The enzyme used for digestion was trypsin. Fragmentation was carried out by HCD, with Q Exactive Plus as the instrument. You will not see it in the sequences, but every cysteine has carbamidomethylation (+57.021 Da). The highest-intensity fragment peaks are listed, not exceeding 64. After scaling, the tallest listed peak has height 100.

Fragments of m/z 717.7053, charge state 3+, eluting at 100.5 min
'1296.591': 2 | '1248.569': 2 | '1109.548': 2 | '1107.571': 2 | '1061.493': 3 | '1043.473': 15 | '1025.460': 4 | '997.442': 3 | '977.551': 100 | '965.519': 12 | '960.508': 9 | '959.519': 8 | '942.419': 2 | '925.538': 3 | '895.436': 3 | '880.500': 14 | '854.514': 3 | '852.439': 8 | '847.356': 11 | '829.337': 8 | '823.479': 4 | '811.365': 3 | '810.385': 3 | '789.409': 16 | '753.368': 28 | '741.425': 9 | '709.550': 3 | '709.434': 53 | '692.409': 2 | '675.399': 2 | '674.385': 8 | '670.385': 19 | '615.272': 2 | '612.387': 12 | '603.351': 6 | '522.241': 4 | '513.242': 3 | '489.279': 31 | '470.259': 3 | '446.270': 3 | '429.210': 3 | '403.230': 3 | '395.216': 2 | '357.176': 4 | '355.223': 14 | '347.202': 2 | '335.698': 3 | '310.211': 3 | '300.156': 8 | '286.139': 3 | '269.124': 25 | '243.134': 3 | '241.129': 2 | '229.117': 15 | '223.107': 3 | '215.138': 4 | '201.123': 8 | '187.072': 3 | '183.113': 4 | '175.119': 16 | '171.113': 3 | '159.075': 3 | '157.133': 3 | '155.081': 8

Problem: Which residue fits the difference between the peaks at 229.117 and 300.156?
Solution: The distance between the peaks is 71.039, which fits the residue mass of alanine (A), 71.037.

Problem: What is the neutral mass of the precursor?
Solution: 2150.094 Da, which is the difference m/z − 1.00728 multiplied by 3.

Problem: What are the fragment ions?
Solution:
ion	m/z
internal PG	155.08
internal DA-CO	159.08
y1	175.12
internal DA	187.07
a2	201.12
internal LT	215.14
b2	229.12
internal PGN	269.12
b3	300.16
y6²⁺	355.22
y9²⁺	489.28
y5	612.39
b6	615.27
y6-NH3	692.41
y6	709.43
y7	823.48
b8-H2O	829.34
b8	847.36
y8	880.50
b9-H2O	942.42
y9-NH3	960.51
y9	977.55
b10-H2O	1043.47
b10	1061.49

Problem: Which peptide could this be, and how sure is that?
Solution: LDAEGETMLTIPGNPPNLLR (very strong)
Apparently also in the isolation window: GLDAILVPGGFGYR, charge 2, m/z 717.89; its peaks: b2 171.11, b3 286.14, b4 357.18, b5 470.26, y7 753.37, y8 852.44, y9 965.52